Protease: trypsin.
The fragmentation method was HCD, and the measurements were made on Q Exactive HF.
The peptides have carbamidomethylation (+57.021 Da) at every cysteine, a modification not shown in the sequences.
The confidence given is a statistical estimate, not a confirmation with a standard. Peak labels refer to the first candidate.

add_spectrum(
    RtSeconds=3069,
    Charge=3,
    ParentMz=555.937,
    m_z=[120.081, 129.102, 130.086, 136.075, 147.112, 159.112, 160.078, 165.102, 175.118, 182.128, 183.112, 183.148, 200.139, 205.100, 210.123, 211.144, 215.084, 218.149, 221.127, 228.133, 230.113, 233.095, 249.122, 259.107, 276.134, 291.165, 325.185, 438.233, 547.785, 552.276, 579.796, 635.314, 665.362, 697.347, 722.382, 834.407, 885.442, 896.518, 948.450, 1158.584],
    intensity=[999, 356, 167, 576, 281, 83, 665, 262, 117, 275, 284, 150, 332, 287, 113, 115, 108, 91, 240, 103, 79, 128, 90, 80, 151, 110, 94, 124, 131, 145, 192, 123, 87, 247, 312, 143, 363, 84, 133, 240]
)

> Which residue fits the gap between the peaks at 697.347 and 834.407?
Difference 137.060, in line with histidine (H) (residue mass 137.059).

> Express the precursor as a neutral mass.
1664.789 Da; that is (m/z − 1.00728) times 3.

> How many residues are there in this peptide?
The peptide has 15 residues.

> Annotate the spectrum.
ion	m/z
y1 +K	147.11
y2 +A	218.15
y7	697.35
y8 +H	834.41
y9 +N	948.45
y11 +PL	1158.58
y11 2+	579.80
b2 +MT	233.10
y1-H2O	129.10
y1-NH3	130.09
y2-H2O	200.14
y12-NH3 2+	635.31
b2-H2O	215.08
a2	205.10
int PLN	325.19
Imm-F	120.08

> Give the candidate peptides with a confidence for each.
MTFQPLNHGFSTSAK
Conf.: 0.99
Probably mixed in: QVYGLNFGSK [z=2] - b2 228.13, y3 291.17, y4 438.23, y5 552.28, y6 665.36, y7 722.38, y8 885.44